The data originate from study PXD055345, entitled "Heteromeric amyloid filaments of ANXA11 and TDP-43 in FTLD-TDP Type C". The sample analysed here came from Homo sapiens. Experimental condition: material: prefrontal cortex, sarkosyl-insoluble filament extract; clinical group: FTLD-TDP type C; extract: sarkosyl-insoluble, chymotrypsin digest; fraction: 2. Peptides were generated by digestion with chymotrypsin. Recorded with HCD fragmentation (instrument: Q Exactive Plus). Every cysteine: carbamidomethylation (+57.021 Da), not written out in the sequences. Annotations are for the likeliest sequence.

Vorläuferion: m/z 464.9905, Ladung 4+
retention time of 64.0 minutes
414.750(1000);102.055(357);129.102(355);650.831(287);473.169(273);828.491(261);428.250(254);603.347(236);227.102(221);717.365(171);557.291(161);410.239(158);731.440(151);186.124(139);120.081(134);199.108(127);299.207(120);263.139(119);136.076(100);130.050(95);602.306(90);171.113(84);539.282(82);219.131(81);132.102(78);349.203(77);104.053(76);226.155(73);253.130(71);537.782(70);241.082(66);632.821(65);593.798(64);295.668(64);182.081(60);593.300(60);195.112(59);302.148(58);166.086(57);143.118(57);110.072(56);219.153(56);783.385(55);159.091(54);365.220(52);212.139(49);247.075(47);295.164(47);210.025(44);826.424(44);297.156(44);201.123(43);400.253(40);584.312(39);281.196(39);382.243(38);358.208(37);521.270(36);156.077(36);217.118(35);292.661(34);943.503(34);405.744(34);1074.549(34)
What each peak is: 132.10 is y1, 603.35 is y5, 731.44 is y6, 828.49 is y7, 414.75 is y7++, 1074.55 is y9, 537.78 is y9++, 602.31 is y10++, 650.83 is y11++, 186.12 is b2, 299.21 is b3, 428.25 is b4, 557.29 is b5, 783.39 is b7, 405.74 is y7-H2O++, 593.30 is y10-H2O++, 593.80 is y10-NH3++, 281.20 is b3-H2O, 410.24 is b4-H2O, 539.28 is b5-H2O, 400.25 is a4, 143.12 is int. GL-CO, 171.11 is int. GL, 199.11 is int. EP-CO, 226.16 is int. PK, 227.10 is int. EP, 247.08 is int. MD, 473.17 is int. PEMD, 584.31 is int. PKSRD, 102.06 is Imm-E, 104.05 is Imm-M
Interpretation: KGLEEPEMDPKSRDLL (99%)
Elemental formula: C79H133N21O28S
Monoisotopic mass: 1855.9350 Da
Intensity explained: 67%
Bond coverage: 10 of 15
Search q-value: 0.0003
Organism: Homo sapiens
Measured neutral mass: 1855.933 Da